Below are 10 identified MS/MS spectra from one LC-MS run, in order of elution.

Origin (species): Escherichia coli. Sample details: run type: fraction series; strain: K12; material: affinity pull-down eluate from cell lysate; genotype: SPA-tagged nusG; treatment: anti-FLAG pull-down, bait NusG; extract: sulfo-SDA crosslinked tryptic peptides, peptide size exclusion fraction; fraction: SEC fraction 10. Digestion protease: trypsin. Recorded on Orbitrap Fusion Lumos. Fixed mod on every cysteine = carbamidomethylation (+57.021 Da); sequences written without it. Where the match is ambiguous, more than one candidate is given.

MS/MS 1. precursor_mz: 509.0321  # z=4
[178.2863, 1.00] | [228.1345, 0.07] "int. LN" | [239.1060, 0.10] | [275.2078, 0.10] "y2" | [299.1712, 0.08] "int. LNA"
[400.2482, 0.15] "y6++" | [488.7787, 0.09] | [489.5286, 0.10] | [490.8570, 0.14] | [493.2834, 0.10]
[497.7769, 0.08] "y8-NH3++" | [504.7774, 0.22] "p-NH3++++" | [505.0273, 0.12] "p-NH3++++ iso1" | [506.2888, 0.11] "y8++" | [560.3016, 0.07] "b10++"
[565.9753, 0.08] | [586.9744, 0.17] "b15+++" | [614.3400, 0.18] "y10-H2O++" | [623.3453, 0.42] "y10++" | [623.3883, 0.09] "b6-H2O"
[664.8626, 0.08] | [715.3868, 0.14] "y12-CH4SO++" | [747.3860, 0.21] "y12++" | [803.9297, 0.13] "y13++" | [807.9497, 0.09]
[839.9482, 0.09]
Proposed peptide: KLNALTM(+15.99)PHPDRRPDKK
Reliability: strong, 90%
Calculated monoisotopic mass: 2032.1000 Da; Share of listed intensity explained: 56%; Protein's organism: Escherichia coli

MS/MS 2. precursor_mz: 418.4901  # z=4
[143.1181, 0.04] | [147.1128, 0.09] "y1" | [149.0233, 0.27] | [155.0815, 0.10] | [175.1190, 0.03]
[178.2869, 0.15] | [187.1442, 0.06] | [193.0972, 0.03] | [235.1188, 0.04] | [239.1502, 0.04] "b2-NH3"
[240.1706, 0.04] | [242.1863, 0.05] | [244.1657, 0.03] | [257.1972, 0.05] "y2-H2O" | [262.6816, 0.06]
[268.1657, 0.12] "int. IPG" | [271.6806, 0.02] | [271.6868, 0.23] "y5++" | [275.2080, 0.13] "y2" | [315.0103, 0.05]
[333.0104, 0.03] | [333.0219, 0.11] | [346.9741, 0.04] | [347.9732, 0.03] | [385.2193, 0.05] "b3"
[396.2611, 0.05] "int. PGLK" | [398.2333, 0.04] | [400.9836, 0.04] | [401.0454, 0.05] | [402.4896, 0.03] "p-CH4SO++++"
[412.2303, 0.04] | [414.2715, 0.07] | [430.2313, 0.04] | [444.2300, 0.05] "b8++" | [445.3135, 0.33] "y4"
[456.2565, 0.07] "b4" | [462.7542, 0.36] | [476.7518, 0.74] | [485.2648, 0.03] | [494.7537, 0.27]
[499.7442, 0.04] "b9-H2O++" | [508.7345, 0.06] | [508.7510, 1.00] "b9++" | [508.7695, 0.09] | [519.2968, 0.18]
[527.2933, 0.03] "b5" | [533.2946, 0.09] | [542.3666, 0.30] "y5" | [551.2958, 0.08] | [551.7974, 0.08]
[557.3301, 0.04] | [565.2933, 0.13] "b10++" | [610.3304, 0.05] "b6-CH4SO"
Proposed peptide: VREAAM(+15.99)RGEIPGLKK
Reliability: very strong, 99%
Calculated monoisotopic mass: 1669.9298 Da; Share of listed intensity explained: 44%; Protein's organism: Escherichia coli

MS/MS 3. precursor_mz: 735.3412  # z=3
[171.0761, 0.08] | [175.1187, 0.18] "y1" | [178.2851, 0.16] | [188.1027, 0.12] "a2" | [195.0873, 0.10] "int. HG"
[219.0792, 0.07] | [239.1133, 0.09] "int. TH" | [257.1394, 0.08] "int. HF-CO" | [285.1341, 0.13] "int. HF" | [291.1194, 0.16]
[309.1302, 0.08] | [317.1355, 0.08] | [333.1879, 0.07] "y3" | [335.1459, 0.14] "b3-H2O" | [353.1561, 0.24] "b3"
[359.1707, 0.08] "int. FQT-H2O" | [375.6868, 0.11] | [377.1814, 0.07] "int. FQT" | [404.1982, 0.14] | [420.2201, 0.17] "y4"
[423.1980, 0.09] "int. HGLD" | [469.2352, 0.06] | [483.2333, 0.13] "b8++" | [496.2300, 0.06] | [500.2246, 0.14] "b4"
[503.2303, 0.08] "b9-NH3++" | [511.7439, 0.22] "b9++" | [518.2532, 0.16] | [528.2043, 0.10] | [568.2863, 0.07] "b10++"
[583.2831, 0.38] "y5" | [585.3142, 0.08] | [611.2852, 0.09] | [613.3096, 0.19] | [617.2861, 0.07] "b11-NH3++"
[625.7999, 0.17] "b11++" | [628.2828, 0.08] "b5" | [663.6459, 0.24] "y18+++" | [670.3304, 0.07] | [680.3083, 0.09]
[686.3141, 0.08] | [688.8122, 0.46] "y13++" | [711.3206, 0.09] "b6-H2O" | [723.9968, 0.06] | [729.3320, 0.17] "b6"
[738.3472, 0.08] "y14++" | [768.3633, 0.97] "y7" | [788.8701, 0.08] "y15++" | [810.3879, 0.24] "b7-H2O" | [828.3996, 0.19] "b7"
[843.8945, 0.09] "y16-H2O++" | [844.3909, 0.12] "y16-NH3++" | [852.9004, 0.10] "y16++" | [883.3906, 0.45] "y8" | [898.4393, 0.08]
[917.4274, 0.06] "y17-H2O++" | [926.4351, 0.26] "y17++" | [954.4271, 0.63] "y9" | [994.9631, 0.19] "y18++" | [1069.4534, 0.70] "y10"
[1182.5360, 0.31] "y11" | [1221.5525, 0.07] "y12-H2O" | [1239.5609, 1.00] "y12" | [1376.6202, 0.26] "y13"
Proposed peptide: NTHFQTVHGLDADGQYSSAR
Reliability: very strong, 99%
Calculated monoisotopic mass: 2203.0043 Da; Share of listed intensity explained: 83%; Protein's organism: Escherichia coli

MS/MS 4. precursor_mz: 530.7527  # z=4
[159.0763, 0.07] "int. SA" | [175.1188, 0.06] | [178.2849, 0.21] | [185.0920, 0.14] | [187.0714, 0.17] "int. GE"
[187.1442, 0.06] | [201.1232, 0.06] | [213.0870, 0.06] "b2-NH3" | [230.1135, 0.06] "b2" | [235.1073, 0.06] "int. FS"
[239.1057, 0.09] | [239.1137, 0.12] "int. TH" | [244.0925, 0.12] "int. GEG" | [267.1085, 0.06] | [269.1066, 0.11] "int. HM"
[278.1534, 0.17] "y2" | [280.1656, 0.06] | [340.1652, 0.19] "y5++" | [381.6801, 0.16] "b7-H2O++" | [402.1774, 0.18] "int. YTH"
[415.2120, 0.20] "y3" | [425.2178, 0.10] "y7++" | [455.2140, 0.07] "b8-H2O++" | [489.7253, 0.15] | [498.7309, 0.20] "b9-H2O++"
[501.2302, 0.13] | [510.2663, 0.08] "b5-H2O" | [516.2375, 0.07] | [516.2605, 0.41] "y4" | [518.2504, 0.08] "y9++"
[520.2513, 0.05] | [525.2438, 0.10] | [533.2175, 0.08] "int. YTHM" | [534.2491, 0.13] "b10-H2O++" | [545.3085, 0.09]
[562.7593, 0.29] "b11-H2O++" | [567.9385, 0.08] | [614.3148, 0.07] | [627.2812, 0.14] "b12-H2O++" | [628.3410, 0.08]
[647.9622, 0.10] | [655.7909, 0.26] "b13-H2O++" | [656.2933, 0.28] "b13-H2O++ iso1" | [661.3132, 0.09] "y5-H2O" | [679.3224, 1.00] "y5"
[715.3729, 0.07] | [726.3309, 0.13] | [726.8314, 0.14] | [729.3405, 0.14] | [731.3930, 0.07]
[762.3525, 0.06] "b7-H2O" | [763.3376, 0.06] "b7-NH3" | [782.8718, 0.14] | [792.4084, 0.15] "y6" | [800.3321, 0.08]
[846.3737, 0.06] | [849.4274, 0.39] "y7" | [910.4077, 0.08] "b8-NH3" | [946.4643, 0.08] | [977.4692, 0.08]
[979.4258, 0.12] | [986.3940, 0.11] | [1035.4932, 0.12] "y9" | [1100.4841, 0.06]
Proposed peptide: QTLGQHDFSAGEGLYTHMK
Reliability: strong, 90%
Calculated monoisotopic mass: 2118.9793 Da; Share of listed intensity explained: 66%; Protein's organism: Escherichia coli

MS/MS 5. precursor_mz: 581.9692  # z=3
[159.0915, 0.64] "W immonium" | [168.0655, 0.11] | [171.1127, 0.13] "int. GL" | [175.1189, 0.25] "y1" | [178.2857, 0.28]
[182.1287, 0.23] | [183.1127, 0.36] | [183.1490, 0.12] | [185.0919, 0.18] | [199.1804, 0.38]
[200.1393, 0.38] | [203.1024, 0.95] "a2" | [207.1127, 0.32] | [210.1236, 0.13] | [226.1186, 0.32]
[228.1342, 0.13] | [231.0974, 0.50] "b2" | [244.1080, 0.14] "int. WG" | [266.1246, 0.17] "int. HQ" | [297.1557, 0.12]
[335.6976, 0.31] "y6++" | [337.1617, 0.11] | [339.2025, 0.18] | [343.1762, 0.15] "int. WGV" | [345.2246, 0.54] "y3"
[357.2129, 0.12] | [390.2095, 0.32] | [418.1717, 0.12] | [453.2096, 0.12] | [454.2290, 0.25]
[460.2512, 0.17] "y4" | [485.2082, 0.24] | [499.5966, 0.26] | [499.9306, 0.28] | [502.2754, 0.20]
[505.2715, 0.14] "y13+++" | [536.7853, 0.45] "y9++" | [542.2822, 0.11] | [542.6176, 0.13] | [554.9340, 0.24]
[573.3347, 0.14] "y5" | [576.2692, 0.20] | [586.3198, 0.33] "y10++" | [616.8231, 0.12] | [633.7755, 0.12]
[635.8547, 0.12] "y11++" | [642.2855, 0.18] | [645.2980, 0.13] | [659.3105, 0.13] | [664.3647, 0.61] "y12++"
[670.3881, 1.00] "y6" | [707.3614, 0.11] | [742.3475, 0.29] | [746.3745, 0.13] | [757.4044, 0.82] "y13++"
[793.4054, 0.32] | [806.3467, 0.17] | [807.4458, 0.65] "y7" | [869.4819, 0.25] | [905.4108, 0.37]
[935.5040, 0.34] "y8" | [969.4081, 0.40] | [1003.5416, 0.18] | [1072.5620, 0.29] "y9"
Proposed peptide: TEWGVVHQHPLDGLR
Reliability: very strong, 99%
Calculated monoisotopic mass: 1742.8853 Da; Share of listed intensity explained: 50%; Protein's organism: Escherichia coli

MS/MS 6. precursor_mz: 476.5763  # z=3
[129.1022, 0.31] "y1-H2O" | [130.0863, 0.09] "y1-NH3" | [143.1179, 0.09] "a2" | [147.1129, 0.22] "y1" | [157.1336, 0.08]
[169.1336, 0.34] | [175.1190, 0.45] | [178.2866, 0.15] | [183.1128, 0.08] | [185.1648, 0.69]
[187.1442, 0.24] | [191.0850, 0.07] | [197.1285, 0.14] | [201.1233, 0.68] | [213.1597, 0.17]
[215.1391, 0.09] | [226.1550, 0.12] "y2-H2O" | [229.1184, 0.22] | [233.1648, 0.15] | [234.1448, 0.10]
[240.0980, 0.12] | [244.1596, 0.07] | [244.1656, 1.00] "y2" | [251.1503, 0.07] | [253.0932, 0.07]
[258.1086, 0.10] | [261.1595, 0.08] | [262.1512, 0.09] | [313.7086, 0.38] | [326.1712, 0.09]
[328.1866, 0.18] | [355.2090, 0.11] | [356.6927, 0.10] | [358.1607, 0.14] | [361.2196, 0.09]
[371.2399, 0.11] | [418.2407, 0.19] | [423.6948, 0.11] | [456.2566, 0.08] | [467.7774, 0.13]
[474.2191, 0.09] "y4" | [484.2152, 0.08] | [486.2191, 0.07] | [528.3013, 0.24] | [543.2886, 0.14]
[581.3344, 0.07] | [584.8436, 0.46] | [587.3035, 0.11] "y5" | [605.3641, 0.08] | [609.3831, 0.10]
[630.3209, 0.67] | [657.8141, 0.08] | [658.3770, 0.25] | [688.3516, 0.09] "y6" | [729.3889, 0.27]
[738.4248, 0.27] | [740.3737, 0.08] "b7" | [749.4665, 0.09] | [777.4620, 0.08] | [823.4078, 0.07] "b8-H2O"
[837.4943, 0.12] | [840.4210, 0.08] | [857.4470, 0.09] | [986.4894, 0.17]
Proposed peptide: VAIHDGFTLDDPK
Reliability: strong, 90%
Calculated monoisotopic mass: 1426.7092 Da; Share of listed intensity explained: 20%; Protein's organism: Escherichia coli

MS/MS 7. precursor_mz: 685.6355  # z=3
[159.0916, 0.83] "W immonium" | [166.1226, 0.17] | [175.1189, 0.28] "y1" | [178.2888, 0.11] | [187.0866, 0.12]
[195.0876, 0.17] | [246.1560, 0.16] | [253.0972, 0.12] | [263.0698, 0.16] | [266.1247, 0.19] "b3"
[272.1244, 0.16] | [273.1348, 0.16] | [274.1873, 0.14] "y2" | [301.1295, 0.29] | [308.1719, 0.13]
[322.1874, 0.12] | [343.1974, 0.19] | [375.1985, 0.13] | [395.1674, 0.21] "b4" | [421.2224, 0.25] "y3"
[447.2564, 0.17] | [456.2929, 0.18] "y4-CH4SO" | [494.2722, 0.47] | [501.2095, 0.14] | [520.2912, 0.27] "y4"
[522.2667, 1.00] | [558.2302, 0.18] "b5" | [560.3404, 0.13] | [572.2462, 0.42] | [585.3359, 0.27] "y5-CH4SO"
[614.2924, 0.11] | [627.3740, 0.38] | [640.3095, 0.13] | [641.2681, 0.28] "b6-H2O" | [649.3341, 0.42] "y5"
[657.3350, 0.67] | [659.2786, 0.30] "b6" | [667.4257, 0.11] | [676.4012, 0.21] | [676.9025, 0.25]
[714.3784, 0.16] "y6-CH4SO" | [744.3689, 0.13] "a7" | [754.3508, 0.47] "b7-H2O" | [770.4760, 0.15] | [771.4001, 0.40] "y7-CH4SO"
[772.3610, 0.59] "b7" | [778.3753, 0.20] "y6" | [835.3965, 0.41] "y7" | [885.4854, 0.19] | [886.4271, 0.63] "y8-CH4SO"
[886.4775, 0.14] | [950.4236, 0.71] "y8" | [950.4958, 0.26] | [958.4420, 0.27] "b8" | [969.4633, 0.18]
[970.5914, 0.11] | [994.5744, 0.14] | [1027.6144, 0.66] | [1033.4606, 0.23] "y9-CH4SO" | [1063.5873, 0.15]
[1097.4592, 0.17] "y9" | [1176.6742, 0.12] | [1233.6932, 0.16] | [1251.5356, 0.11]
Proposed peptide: AGHEYTLWM(+15.99)DGEEVM(+15.99)VR
Reliability: very strong, 99%
Calculated monoisotopic mass: 2053.8874 Da; Share of listed intensity explained: 48%; Protein's organism: Escherichia coli

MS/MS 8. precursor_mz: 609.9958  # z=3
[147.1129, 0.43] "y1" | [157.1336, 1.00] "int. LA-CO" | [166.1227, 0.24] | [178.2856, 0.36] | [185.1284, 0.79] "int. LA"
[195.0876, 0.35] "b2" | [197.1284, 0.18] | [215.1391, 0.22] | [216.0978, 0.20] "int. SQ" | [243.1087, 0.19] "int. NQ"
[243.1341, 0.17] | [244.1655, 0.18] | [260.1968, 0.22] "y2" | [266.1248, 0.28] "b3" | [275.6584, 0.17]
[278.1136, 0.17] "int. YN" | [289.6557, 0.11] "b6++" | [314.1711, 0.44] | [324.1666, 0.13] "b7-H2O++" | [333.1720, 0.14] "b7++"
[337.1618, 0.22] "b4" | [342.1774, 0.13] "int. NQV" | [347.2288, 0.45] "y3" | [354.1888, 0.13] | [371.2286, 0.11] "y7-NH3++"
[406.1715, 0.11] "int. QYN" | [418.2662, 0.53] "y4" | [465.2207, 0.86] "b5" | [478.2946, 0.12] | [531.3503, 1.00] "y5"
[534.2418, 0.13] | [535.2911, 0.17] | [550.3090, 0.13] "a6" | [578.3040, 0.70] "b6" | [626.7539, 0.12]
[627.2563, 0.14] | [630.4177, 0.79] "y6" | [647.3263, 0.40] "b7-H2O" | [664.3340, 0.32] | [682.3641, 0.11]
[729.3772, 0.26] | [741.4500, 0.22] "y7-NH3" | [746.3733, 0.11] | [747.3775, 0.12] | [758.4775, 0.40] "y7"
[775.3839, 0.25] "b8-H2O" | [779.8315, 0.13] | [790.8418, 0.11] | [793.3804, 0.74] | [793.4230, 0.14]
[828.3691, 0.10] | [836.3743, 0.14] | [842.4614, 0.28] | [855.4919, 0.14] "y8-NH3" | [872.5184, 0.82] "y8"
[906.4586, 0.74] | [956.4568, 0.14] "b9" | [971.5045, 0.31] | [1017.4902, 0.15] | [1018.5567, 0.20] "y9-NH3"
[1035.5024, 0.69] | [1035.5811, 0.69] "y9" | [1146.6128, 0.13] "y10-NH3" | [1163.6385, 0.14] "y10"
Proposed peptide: GHAAQLSQYNQVLASLK
Reliability: very strong, 99%
Calculated monoisotopic mass: 1826.9639 Da; Share of listed intensity explained: 64%; Protein's organism: Escherichia coli

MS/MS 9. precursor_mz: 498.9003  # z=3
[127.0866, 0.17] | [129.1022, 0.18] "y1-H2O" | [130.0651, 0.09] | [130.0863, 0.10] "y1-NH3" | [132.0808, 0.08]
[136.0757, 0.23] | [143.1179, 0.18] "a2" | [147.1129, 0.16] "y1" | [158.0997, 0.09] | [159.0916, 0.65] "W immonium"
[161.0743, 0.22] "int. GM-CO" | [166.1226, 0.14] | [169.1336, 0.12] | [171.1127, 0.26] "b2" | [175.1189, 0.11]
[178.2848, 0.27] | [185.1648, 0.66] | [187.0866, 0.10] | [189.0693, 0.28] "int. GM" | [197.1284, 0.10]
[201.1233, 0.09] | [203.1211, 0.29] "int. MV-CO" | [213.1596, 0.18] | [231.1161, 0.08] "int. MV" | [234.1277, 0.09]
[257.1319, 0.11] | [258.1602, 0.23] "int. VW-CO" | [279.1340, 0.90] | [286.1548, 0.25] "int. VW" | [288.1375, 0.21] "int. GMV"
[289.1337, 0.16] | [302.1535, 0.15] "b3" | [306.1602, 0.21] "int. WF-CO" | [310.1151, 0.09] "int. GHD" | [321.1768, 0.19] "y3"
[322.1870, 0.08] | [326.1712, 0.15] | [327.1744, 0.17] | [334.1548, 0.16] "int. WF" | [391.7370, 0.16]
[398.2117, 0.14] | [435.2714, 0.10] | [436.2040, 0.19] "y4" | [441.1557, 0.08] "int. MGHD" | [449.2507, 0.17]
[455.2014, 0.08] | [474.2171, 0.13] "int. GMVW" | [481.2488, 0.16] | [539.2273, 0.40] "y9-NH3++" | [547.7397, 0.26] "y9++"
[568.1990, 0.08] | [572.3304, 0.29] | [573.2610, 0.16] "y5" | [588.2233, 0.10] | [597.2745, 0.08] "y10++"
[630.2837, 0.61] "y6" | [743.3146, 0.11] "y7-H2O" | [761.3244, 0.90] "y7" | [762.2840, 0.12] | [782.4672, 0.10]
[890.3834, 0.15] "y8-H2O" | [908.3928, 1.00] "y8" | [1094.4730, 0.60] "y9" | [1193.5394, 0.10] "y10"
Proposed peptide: LGMVWFMGHDSSK
Reliability: very strong, 99%
Calculated monoisotopic mass: 1493.6795 Da; Share of listed intensity explained: 61%; Protein's organism: Escherichia coli

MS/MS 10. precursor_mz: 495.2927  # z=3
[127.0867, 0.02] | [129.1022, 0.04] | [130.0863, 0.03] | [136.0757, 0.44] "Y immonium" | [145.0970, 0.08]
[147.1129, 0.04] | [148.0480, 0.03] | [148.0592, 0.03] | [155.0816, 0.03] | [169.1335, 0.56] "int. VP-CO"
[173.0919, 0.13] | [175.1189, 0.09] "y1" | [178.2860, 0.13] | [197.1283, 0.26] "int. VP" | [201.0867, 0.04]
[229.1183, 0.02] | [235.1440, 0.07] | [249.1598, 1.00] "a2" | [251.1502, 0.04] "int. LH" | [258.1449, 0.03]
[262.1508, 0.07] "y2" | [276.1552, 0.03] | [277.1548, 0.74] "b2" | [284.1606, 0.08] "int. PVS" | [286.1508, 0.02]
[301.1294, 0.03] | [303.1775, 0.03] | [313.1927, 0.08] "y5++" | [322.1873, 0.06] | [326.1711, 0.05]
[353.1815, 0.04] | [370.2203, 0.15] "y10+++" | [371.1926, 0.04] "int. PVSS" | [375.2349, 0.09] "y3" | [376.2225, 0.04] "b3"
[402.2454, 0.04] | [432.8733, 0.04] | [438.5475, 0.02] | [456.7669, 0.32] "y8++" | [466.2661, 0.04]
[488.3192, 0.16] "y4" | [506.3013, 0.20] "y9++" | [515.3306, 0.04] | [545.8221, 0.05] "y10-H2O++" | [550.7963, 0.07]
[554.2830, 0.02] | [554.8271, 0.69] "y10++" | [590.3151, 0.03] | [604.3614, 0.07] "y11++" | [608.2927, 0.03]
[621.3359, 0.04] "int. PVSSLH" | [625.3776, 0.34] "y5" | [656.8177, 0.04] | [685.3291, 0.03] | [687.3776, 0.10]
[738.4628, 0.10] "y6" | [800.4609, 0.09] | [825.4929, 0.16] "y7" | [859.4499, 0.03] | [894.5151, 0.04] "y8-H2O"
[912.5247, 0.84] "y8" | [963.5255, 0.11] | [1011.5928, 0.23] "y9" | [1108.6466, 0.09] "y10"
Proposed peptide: LYVPVSSLHLISR
Reliability: very strong, 99%
Calculated monoisotopic mass: 1482.8558 Da; Share of listed intensity explained: 80%; Protein's organism: Escherichia coli